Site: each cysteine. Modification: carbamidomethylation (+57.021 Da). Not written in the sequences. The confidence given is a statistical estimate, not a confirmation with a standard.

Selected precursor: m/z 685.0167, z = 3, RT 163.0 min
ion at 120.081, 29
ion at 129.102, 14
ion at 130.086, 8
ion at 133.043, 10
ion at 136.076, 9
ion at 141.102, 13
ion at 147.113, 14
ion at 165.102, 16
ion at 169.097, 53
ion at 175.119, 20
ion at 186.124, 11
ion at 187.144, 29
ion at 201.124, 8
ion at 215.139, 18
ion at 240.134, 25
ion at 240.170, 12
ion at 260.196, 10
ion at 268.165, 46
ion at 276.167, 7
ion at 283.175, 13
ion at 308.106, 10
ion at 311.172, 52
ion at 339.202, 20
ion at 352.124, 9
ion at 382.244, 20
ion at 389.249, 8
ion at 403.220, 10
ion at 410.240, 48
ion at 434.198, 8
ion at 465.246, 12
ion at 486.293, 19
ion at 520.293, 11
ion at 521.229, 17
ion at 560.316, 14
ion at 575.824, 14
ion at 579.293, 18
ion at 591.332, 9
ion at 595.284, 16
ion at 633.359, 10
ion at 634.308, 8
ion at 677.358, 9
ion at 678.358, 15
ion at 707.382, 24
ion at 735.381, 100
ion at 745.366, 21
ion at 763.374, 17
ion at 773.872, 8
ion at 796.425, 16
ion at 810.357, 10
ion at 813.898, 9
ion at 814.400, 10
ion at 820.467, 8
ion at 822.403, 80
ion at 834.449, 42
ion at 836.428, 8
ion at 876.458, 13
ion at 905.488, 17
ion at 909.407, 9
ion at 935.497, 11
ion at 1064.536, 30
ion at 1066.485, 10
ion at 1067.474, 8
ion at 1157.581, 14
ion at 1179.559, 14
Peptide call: AAPAVPGPGGVNCAVGSAMLTR [0.98]
Formula: C86H145N27O27S2; Precursor error: +1.9 ppm; Explained intensity: 60%; Species: Homo sapiens; Order not fixed by the main ion series: A1-P3, P8-V11, N12-C13
Fragment assignments: 133.043 imm(C(cam)); 141.102 int(AP-CO); 169.097 int(AP); 175.119 y1+; 186.124 y3-H2O++; 187.144 int(LT-CO); 215.139 int(LT); 240.134 b3+; 268.165 int(PAV); 276.167 y2+; 283.175 a4+; 311.172 b4+; 339.202 int(APAV); 382.244 a5+; 389.249 y3+; 410.240 b5+; 465.246 int(PGPGGV); 520.293 y4+; 591.332 y5+; 678.358 y6+; 735.381 y7+; 745.366 y15++; 773.872 y16++; 822.403 y17++; 834.449 y8+; 905.488 y9+; 1179.559 y11+

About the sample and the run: The sample under study is from Homo sapiens. Single-run proteomic profiling of ovarian cancer cell lines, immortalized ovarian surface epithelial cells, primary fallopian tube epithelial cells and high-grade serous ovarian tumours. Cell lines fall into epithelial, clear cell and mesenchymal proteome groups, compared with tumour tissue. Fragmented using HCD.